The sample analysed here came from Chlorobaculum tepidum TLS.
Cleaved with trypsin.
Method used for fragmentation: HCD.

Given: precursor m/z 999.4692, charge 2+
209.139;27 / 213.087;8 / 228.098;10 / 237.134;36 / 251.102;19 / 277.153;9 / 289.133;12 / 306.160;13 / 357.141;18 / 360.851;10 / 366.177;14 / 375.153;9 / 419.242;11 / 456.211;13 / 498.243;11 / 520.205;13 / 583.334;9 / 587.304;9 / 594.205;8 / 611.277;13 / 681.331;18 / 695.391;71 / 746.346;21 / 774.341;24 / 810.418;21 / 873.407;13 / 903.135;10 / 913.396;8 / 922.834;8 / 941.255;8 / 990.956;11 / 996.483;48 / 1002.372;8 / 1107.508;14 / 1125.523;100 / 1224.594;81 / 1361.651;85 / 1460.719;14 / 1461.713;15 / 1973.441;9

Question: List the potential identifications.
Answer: YSGTEVHVEGEDYLIMR
Confidence in the match: firm, 99%

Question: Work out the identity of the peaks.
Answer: 209.14: int(VH-CO) | 237.13: int(VH) | 251.10: b2 | 277.15: int(YL) | 289.13: y2-NH3 | 306.16: y2 | 366.18: int(EVH) | 375.15: int(SGTE) | 419.24: y3 | 520.21: b5-H2O | 681.33: y11++ | 695.39: y5 | 746.35: a7 | 774.34: b7 | 810.42: y6 | 873.41: b8 | 990.96: precursor-NH3++ | 996.48: y8 | 1107.51: y9-H2O | 1125.52: y9 | 1224.59: y10 | 1361.65: y11 | 1460.72: y12 | 1461.71: y12 isotope

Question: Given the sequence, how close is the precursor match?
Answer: With a calculated m/z of 999.4673, the error comes to +1.9 ppm.